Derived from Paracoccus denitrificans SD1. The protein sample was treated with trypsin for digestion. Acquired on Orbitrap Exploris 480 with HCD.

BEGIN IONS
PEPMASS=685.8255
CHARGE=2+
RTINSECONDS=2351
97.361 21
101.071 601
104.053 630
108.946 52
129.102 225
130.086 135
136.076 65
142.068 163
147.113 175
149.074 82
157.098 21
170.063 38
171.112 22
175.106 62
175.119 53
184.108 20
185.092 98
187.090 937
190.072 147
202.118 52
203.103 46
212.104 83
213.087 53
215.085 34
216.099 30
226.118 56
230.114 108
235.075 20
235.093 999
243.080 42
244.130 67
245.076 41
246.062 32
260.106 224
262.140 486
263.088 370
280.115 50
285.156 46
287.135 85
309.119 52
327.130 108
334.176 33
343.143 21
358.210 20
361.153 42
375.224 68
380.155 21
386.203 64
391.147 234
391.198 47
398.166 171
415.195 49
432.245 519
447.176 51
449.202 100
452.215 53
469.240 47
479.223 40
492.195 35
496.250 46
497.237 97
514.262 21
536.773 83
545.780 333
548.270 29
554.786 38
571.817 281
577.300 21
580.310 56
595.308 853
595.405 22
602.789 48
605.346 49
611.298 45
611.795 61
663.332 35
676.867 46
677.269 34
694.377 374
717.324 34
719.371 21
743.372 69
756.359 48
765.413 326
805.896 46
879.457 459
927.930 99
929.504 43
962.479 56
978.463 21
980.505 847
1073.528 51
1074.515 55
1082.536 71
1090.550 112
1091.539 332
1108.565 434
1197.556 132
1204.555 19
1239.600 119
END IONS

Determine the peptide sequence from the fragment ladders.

The precursor at m/z 685.8255 with charge 2+ has a neutral mass of 1369.636 Da.

y ladder as read from the C-terminus, with water plus a proton (19.018) as the base:
y1 147.113: +128.095 = K
y2 262.140: +115.027 = D
y3 375.224: +113.084 = L/I
y4 432.245: +57.021 = G
y5 595.308: +163.063 = Y
y6 694.377: +99.069 = V
y7 765.413: +71.036 = A
y8 879.457: +114.044 = N
y9 980.505: +101.048 = T
y10 1108.565: +128.060 = Q
y11 1239.600: +131.035 = M
From: last y ion; to: whole peptide (MH+); difference: 131.04 = M

With a proton (1.007) as the starting point, the b ladder from the N-terminus reads:
b2 263.088: +262.081 = a mass that would fit D + F, or D + M(+15.99), or M + M
b3 391.147: +128.059 = Q
b4 492.195: +101.048 = T
b6 677.269: +185.074 = a mass that would fit A + N, or G + Q

MMQTNAVYGIDK is the matched peptide, and its calculated mass is 1369.637 Da. Caveat: nothing in these steps tells L from I.

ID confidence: near certain
Marked peaks: 101.071 -> Q immonium, 104.053 -> M immonium, 129.102 -> y1-18, 130.086 -> y1-17, 136.076 -> Y immonium, 147.113 -> y1, 171.112 -> int. AV, 202.118 -> int. QT-28, 212.104 -> int. QT-18, 216.099 -> int. TN, 230.114 -> int. QT, 235.093 -> a2, 244.130 -> y2-18, 245.076 -> b2-18, 260.106 -> int. MQ, 262.140 -> y2, 263.088 -> b2, 285.156 -> int. NAV, 287.135 -> int. TNA, 334.176 -> int. AVY, 343.143 -> int. MQT-18, 361.153 -> int. MQT, 375.224 -> y3, 386.203 -> int. TNAV, 391.147 -> b3, 391.198 -> int. AVYG, 415.195 -> int. QTNA, 432.245 -> y4, 449.202 -> int. YGID, 492.195 -> b4, 545.780 -> y10-18^2, 554.786 -> y10^2, 577.300 -> y5-18, 595.308 -> y5, 611.298 -> y11-18^2, 611.795 -> y11-17^2, 677.269 -> b6, 694.377 -> y6, 765.413 -> y7, 879.457 -> y8, 980.505 -> y9, 1090.550 -> y10-18, 1091.539 -> y10-17, 1108.565 -> y10, 1239.600 -> y11